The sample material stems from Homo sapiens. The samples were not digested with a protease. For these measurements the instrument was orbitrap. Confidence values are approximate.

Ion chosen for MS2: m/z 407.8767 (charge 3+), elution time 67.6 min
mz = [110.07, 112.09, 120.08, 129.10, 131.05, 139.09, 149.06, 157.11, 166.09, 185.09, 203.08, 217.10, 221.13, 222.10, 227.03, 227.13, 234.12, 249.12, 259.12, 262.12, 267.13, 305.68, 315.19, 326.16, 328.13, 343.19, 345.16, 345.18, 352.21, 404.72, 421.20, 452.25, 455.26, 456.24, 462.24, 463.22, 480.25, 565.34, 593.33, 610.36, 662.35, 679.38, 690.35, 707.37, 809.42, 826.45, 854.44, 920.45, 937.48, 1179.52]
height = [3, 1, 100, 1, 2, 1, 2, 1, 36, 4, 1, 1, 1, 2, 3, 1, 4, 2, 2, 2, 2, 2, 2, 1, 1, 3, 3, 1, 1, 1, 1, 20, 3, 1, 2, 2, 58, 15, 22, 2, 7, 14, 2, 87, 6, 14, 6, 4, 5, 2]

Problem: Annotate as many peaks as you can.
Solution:
y1 +F	166.09
y2 +T	267.13
b2 +RW	343.19
b3 +H	480.25
b4 +I	593.33
b5 +N	707.37
b6 +F	854.44
y2-H2O	249.12
b2-NH3	326.16
b3-H2O	462.24
b3-NH3	463.22
b5-NH3	690.35
b5-H2O++	345.18
b7-H2O	937.48
a2	315.19
a3	452.25
a4	565.34
a5	679.38
a6	826.45
internal NF-CO	234.12
internal NF	262.12
imm. H	110.07
imm. R-NH3	112.09
imm. F	120.08

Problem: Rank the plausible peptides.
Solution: RWHINFTTF
Match confidence: very strong